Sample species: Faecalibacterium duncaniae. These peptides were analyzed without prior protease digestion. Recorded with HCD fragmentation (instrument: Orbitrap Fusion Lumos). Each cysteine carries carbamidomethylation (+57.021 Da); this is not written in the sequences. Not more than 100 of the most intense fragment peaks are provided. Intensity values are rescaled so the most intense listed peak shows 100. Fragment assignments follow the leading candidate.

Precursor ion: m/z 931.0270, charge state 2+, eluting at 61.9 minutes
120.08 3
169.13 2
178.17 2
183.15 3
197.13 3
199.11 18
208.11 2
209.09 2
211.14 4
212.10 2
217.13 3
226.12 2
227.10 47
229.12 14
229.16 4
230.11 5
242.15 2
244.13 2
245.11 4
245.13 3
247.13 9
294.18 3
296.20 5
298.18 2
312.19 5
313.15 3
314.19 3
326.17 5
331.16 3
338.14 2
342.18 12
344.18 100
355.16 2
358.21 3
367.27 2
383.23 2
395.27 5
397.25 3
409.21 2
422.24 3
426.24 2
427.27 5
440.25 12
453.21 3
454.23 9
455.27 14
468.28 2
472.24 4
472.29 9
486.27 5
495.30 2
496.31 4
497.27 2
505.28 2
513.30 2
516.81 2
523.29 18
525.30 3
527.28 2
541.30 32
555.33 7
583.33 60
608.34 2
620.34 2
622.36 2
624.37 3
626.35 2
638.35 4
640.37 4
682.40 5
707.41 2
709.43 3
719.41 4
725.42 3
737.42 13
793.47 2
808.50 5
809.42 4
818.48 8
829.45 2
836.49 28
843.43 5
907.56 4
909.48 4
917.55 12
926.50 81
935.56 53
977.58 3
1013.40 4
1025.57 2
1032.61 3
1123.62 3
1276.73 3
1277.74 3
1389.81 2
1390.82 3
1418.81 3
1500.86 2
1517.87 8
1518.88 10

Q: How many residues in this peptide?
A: Peptide length = 17 residues.

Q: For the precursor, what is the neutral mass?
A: The m/z less the proton mass (1.00728), all multiplied by 2, is 1860.039 Da.

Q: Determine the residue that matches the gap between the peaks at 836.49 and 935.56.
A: The gap amounts to 99.07; the matching residue is valine (V) at residue mass 99.07.

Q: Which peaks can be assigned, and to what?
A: 247.13 y2 +EV, 344.18 y3 +P, 472.24 y4 +Q, 829.45 y7 +PFL, 926.50 y8 +P, 1025.57 y9 +V, 211.14 b2 +PL, 312.19 b3 +T, 440.25 b4 +Q, 541.30 b5 +T, 638.35 b6 +P, 737.42 b7 +V, 836.49 b8 +V, 935.56 b9 +V, 1032.61 b10 +P, 1276.73 b12 +PF, 1389.81 b13 +L, 1517.87 b14 +Q, 229.12 y2-H2O, 326.17 y3-H2O, 454.23 y4-H2O, 909.48 y8-NH3, 294.18 b3-H2O, 422.24 b4-H2O, 523.29 b5-H2O, 620.34 b6-H2O, 719.41 b7-H2O, 818.48 b8-H2O, 917.55 b9-H2O, 1500.86 b14-NH3, 183.15 a2, 513.30 a5, 709.43 a7, 808.50 a8, 907.56 a9, 169.13 int(PV-CO), 197.13 int(PV), 199.11 int(TP), 209.09 int(PE-H2O), 212.10 int(TQ-H2O), 217.13 int(PF-CO), 226.12 int(QP), 227.10 int(PE), 230.11 int(TQ), 242.15 int(LQ), 245.13 int(PF), 296.20 int(PVV), 298.18 int(TPV), 313.15 int(TQT-H2O), 331.16 int(TQT), 342.18 int(PPF), 355.16 int(QPE), 358.21 int(PFL), 395.27 int(PVVV), 397.25 int(TPVV), 426.24 int(QTPV), 455.27 int(PPFL), 486.27 int(PFLQ), 583.33 int(PPFLQ), 120.08 immonium F, 1277.74 b12 13C, 1390.82 b13 13C, 1518.88 b14 13C

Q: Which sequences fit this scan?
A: PLTQTPVVVPPFLQPEV (very strong)